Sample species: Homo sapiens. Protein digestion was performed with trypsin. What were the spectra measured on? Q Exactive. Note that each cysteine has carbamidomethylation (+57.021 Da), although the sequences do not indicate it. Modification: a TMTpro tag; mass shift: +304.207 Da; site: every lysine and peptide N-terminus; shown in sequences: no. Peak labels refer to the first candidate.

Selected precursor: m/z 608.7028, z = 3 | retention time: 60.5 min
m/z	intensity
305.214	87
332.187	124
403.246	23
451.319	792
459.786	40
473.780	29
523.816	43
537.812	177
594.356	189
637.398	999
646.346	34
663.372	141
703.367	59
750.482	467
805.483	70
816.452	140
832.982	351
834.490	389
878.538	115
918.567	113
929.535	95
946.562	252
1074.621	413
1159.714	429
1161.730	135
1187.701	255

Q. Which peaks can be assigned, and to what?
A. y1 = 451.319, y2 = 637.398, y3 = 750.482, y4 = 878.538, y7 = 1161.730, b3 = 663.372, b3 2+ = 332.187, b6 = 946.562, b6 2+ = 473.780, b7 = 1074.621, b7 2+ = 537.812, b8 = 1187.701, b8 2+ = 594.356, b3-NH3 = 646.346, b4-NH3 = 703.367, b5-NH3 = 816.452, b6-NH3 = 929.535, a6 = 918.567, a8 = 1159.714, tag ion = 305.214

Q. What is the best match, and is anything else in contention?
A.
* RSDGLLQLWK, confident, 98%

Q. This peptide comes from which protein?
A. Pleckstrin homology-like domain family A member 1 (PHLDA1, Q8WV24), residues 159 to 168.